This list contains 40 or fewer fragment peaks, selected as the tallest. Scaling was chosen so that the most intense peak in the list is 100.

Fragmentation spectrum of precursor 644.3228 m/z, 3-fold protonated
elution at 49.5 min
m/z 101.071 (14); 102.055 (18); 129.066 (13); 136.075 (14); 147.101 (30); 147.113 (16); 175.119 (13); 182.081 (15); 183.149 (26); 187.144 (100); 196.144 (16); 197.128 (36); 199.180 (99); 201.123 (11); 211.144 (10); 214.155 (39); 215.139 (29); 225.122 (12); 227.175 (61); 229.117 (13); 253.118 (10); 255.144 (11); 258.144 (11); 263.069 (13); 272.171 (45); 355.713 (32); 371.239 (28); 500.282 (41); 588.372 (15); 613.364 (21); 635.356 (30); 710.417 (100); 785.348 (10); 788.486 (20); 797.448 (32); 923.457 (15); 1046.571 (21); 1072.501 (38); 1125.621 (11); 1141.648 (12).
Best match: LIVESGLM[Oxidation]DC[Carbamidomethyl]SPIEVPR
Match probability: 0.99
Alternative assignments: none found
PTMs: oxidation on M8 and carbamidomethylation on C10
Explained intensity: 60%
Neutral mass: 1929.947 Da
Order not fixed by the main ion series: V3-M8, D9-C10
Matched peaks: 102.055: imm(E), 175.119: y1, 183.149: internal PI-CO, 197.128: internal VP, 199.180: a2, 201.123: internal VE-CO, 211.144: internal PI, 227.175: b2, 229.117: internal VE, 255.144: y2-NH3, 258.144: internal SGL, 263.069: internal M[Oxidation]D, 272.171: y2, 355.713: y6^2, 371.239: y3, 500.282: y4, 613.364: y5, 710.417: y6, 797.448: y7, 1072.501: y9

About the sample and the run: Enzyme used for proteolysis: trypsin. The peptide ions were fragmented by HCD; the mass spectrometer was Q Exactive HF.